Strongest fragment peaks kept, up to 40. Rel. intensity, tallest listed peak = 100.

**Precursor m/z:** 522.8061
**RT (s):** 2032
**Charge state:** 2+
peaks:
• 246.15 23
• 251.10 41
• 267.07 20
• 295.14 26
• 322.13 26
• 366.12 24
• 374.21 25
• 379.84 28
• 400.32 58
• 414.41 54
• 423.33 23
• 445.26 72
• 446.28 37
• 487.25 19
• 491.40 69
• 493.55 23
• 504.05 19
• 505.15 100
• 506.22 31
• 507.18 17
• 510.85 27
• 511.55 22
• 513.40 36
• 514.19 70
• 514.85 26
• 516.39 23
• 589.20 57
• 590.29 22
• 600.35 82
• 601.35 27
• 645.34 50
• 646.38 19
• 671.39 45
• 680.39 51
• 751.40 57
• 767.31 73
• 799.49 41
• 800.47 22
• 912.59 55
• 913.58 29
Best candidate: GKITSLAQLN
Probability correct: 99%
Mods: none
Elemental formula: C45H81N13O15
Error: +0.1 ppm
Backbone bonds with an ion: 6 of 9
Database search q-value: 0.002
Precursor neutral mass: 1043.598 Da
Order not shown by the fragments: G1-T4
Fragment assignments:
y2: 246.15
y3: 374.21
b4: 400.32
y4: 445.26
b5: 487.25
precursor-H2O++: 514.19
b6: 600.35
b6 13C: 601.35
y6: 645.34
y6 13C: 646.38
b7: 671.39
b8: 799.49
b8 13C: 800.47
b9: 912.59
b9 13C: 913.58

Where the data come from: Organism(s): Mus musculus. Sample details: strain: C57BL/6J; material: heart left ventricle mitochondria; genotype: Gatd3a FLAG knock-in (homozygous); extract: anti-FLAG co-immunoprecipitation of GATD3A. Digestion protease: trypsin. The instrument in this experiment was Orbitrap Fusion Lumos; ions were fragmented by CID. Fragment m/z values are accurate only to about 0.5.